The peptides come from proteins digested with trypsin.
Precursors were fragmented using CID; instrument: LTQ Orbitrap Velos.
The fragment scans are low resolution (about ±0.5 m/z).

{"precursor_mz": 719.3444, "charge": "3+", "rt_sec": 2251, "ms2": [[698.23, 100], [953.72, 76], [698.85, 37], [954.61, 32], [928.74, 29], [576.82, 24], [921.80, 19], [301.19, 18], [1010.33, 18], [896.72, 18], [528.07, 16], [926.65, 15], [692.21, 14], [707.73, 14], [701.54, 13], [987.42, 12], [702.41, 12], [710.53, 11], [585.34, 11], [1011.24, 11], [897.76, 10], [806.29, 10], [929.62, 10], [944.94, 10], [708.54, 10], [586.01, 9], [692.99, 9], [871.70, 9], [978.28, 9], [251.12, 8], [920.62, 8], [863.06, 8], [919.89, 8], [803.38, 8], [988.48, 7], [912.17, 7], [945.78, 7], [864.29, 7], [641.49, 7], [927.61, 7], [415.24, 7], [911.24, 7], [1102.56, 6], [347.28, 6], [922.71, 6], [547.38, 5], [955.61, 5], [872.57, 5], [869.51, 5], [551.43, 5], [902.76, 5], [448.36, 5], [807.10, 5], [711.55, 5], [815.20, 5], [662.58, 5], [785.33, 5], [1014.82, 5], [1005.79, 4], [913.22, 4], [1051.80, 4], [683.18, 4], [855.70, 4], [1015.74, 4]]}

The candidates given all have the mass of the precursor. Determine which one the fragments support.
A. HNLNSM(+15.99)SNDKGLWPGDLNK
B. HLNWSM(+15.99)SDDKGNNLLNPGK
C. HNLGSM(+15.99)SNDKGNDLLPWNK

It is B, HLNWSM(+15.99)SDDKGNNLLNPGK.

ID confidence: very strong
Peak annotations: 953.72 y17++; 928.74 b16++; 301.19 y3; 1010.33 y18++; 896.72 y16++; 528.07 y10++; 926.65 y9; 701.54 b12++; 987.42 b8; 585.34 y11++; 871.70 b15++; 251.12 b2; 803.38 y15++; 988.48 b8 iso1; 641.49 y6; 927.61 y9 iso1; 415.24 y4; 1102.56 b9; 347.28 b3-H2O; 869.51 y8; 551.43 b4; 785.33 b6